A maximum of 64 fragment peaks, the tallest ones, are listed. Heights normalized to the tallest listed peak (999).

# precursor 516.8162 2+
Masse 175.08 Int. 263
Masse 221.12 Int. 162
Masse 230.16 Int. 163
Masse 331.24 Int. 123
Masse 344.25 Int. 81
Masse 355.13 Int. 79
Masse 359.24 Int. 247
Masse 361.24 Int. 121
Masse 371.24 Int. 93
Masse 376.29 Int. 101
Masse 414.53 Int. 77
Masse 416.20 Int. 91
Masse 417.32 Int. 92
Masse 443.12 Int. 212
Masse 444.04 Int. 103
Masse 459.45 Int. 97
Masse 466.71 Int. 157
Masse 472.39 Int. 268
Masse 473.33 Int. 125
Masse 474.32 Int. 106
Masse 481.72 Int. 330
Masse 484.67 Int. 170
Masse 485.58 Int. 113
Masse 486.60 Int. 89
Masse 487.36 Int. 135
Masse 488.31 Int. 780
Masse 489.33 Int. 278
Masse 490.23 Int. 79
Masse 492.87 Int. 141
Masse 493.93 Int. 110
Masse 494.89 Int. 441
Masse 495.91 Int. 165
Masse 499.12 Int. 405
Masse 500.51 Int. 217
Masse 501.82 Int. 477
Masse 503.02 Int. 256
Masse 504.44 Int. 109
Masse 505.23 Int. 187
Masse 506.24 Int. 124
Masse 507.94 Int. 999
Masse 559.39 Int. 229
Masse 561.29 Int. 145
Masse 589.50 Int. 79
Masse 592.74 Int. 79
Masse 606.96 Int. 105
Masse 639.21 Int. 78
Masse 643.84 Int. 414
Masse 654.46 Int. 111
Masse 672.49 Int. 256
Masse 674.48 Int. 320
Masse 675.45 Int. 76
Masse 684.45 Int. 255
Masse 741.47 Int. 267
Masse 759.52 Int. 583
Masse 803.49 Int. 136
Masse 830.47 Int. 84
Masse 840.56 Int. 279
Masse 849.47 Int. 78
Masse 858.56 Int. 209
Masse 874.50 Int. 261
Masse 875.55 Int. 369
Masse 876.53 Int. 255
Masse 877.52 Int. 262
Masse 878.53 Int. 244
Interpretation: [TMT6plex]-ELSLSVR - 98%
Modified residues: a TMT 6/10/11-plex tag on the N-terminus
Chemical formula: C42[13C]4H82N11[15N]O14
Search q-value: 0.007
Protein: Sulfide:quinone oxidoreductase, mitochondrial (Sqor, Q9R112)
Location: 95-101
Protein's organism: Mus musculus
Ions assigned:
175.08,y1
331.24,a1
344.25,y3-NH3
359.24,b1
361.24,y3
472.39,b2
474.32,y4
507.94,precursor-H2O²⁺
559.39,b3
561.29,y5
654.46,b4-H2O
672.49,b4
674.48,y6
675.45,y6 isotope
741.47,b5-H2O
759.52,b5
840.56,b6-H2O
858.56,b6

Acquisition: The sample material stems from Mus musculus. The study tests whether alternative complement pathway factor B (Cfb) is needed for sub-RPE deposit formation in Efemp1 R345W knock-in mice, a model with features of age-related macular degeneration. Eye proteomes from aged mice of different genotypes were compared by TMT11 multiplexed quantitative proteomics. All runs are fractions of one pooled labelled sample. Digestion: trypsin. Spectra from Orbitrap Fusion Lumos, fragmentation method CID. Low-resolution MS/MS; allow 0.5 m/z on fragment masses.